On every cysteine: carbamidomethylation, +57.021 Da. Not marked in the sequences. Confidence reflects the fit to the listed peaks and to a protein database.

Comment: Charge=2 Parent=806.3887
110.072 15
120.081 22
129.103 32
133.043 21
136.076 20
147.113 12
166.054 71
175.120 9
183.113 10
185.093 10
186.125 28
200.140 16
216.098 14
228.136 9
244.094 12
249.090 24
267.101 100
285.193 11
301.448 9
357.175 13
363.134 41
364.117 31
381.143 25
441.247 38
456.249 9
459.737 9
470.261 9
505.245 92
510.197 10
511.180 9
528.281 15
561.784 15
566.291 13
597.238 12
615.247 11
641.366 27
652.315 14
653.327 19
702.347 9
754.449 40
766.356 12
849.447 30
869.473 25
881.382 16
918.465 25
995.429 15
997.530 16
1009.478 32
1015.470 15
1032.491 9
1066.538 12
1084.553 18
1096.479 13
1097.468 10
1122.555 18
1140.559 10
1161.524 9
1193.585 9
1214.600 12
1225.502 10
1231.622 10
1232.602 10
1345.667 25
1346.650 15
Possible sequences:
- GKVNELLDQSFNTM(+15.99) (prob. 99%)
Molecular formula: C68H110N18O25S | Calculated mass: 1610.7610 Da | Precursor mass error: +1.1 ppm | Explained intensity: 51% | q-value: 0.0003 | From protein: Tetraspanin (cd63, Q6P2T9) | Position in protein: 107-120 | Observed mass: 1610.763 Da | Cleavage: one end was not made by the enzyme | Residues whose order the peaks leave open: G1-K2, N4-E5
Fragment annotation: [(120.081, "Imm-F"), (166.054, "y1"), (186.125, "b2"), (216.098, "internal QS"), (244.094, "internal NE"), (249.090, "y2-18"), (267.101, "y2"), (285.193, "b3"), (357.175, "internal NEL"), (363.134, "y3-18"), (364.117, "y3-17"), (381.143, "y3"), (456.249, "internal VNEL"), (470.261, "internal NELL"), (510.197, "y4-18"), (511.180, "y4-17"), (528.281, "b5"), (597.238, "y5-18"), (615.247, "y5"), (641.366, "b6"), (754.449, "b7"), (869.473, "b8"), (997.530, "b9"), (1066.538, "b10-18"), (1084.553, "b10"), (1214.600, "b11-17"), (1231.622, "b11"), (1345.667, "b12")]

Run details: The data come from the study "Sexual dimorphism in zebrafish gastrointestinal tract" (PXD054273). This sample is of Danio rerio origin. Recorded for this sample: material: gastrointestinal tract. Enzyme used for proteolysis: trypsin. Instrument = Q Exactive HF; fragmentation = HCD.